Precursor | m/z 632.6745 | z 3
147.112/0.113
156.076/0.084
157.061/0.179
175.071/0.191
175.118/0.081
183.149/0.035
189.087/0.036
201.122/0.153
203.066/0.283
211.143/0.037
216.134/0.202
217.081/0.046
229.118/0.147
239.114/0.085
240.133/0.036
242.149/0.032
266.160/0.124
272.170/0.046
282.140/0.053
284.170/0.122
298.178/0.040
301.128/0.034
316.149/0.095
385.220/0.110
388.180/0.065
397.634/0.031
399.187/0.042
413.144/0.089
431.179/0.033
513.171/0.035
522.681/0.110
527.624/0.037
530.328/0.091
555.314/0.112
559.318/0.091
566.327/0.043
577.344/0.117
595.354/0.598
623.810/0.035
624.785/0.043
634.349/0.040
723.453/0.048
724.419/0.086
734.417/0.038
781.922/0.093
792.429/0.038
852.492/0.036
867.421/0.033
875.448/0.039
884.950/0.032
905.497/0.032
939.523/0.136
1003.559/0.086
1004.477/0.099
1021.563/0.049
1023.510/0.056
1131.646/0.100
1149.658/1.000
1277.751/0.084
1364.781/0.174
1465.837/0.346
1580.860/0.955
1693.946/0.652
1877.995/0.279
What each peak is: 147.112 y1 | 284.170 y2 | 385.220 y3 | 595.354 y5 | 298.178 y5++ | 723.453 y6 | 852.492 y7 | 939.523 y8 | 1149.658 y10 | 1277.751 y11 | 1364.781 y12 | 1465.837 y13 | 1580.860 y14 | 527.624 y14+++ | 1693.946 y15 | 203.066 b2 | 316.149 b3 | 431.179 b4 | 875.448 b16++ | 266.160 y2-H2O | 577.344 y5-H2O | 1131.646 y10-H2O | 566.327 y10-H2O++ | 724.419 y13-H2O++ | 781.922 y14-H2O++ | 175.071 a2 | 183.149 internal-PL-CO | 189.087 internal-TS | 201.122 internal-LS | 211.143 internal-PL | 216.134 internal-SK | 217.081 internal-DT | 229.118 internal-DL | 239.114 internal-TH | 555.314 internal-PLSEK
Assignment: SDLDTSKPLSEKPITHK
P(correct): 99%
PTMs: none
Chemical formula: C82H138N22O29
Calculated monoisotopic mass: 1895.0000 Da
Error: +0.9 ppm
Explained intensity: 77%
Bonds covered: 13 of 16
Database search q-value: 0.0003
Observed mass: 1895.002 Da
Order not fixed by the main ion series: S1-D2, P8-L9, P13-I14

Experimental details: Sample species: Homo sapiens. The sample: strain: LS174T; material: colon epithelial cell line. Protease used: trypsin. Spectra from Q Exactive. The software merged each recognised isotope cluster into one peak at charge 1.